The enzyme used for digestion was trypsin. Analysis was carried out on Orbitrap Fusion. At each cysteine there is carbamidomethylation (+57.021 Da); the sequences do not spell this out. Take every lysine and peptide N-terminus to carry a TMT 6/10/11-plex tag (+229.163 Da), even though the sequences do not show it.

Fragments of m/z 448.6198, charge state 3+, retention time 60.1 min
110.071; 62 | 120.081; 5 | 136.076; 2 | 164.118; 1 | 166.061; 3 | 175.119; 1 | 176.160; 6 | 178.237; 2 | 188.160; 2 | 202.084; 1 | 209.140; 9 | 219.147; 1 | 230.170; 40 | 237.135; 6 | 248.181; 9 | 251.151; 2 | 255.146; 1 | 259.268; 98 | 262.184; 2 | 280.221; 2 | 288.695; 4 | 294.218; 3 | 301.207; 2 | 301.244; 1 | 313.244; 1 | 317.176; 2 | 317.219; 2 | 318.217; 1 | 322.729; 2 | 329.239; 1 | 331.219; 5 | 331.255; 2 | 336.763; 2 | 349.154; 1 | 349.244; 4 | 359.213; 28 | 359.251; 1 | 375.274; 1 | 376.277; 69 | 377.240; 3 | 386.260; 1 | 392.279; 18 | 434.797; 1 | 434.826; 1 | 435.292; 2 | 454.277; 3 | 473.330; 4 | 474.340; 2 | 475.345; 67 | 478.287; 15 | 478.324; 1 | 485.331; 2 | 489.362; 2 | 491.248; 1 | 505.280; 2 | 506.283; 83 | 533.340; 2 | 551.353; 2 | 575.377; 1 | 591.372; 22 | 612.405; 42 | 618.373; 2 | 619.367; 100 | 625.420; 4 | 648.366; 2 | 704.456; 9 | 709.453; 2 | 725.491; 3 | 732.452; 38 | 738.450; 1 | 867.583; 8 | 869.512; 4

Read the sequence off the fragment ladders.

The neutral mass of the precursor (m/z 448.6198, 3+) is 1342.838 Da.

We read the y series from the C-terminus, starting from water plus a proton (19.018):
y1 376.277: +357.259 = K(+229.16)
y2 475.345: +99.068 = V
y3 612.405: +137.060 = H
y4 725.491: +113.086 = L/I
MH+ - last y ion: 618.35 = a stretch of undetermined residues

b series read N-terminus first; origin at a proton (1.007):
b1 359.213: +358.206 = E with the terminal +229.16
b2 506.283: +147.070 = F
b3 619.367: +113.084 = L/I
b4 732.452: +113.085 = L/I
b5 869.512: +137.060 = H
Subtract the last b ion from the whole peptide (MH+, less water): 456.32 = a gap that fits K(+229.16) + V (order open)

EFLIHVK, calculated mass 1342.838 Da, is the peptide that was matched. The masses do not tell L from I, so that choice is not read from the ladders.

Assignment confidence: 0.99
Fragment ions:
- 110.071: immonium H
- 120.081: immonium F
- 209.140: int HV-CO
- 230.170: tag ion
- 237.135: int HV
- 251.151: int IH
- 331.219: a1
- 359.213: b1
- 359.251: y1-NH3
- 376.277: y1
- 475.345: y2
- 478.287: a2
- 506.283: b2
- 591.372: a3
- 612.405: y3
- 619.367: b3
- 704.456: a4
- 725.491: y4
- 732.452: b4
- 869.512: b5